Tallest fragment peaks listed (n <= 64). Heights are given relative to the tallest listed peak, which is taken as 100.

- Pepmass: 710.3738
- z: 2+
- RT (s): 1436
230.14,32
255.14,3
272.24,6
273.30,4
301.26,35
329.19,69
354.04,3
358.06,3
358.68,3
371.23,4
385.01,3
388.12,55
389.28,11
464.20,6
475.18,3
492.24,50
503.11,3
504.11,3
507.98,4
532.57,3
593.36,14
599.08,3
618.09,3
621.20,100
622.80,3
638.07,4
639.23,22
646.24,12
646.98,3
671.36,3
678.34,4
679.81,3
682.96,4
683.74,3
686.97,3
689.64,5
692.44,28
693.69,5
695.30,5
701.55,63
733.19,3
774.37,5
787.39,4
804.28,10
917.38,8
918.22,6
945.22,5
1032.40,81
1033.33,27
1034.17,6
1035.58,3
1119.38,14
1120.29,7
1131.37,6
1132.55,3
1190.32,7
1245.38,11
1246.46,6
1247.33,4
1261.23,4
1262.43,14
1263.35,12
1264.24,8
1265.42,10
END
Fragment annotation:
| m/z | ion |
|---|---|
| 503.11 | y(4) |
| 774.37 | y(7) +SAL |
| 1032.40 | y(10) +SGN |
| 1119.38 | y(11) +S |
| 301.26 | b(1) +(tmt)-A |
| 475.18 | b(3) +SS |
| 646.24 | b(5) +GN |
| 733.19 | b(6) +S |
| 804.28 | b(7) +A |
| 917.38 | b(8) +L |
| 1131.37 | b(10) +DV |
| 1245.38 | b(11) +N |
| 504.11 | a(4) |
| 388.12 | y(3) or b(2) |
| 701.55 | parent-H2O 2+ |
| 918.22 | b(8) M+1 |
| 1033.33 | y(10) M+1 |
| 1120.29 | y(11) M+1 |
| 1132.55 | b(10) M+1 |
| 1246.46 | b(11) M+1 |
Top hit: (tmt)-ASSGNSALDVNR
Probability: 99%
Mods: a TMT 6/10/11-plex tag on the N-terminus
Chemical formula: C54[13C]4H99N18[15N]O22
Precursor mass error: +1.0 ppm
Share of listed intensity explained: 42%
Backbone bonds with an ion: 9 of 11
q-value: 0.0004
Protein: PDZ domain-containing protein 4 (Pdzd4, Q9QY39)
Location: 385-396
Species: Mus musculus
Order not fixed by the main ion series: G4-N5, D9-V10

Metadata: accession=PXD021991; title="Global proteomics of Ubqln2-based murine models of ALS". The study covers Homo sapiens and Mus musculus. Sample details: material: hippocampus; tmt channels: Ubqln2 knockout and wild type littermates mixed; method: TMT10-plex SPS-MS3, Orbitrap Fusion; fraction: 9. Peptides were generated by digestion with trypsin. Method used for fragmentation: CID. Expect fragment mass errors of up to 0.5 m/z.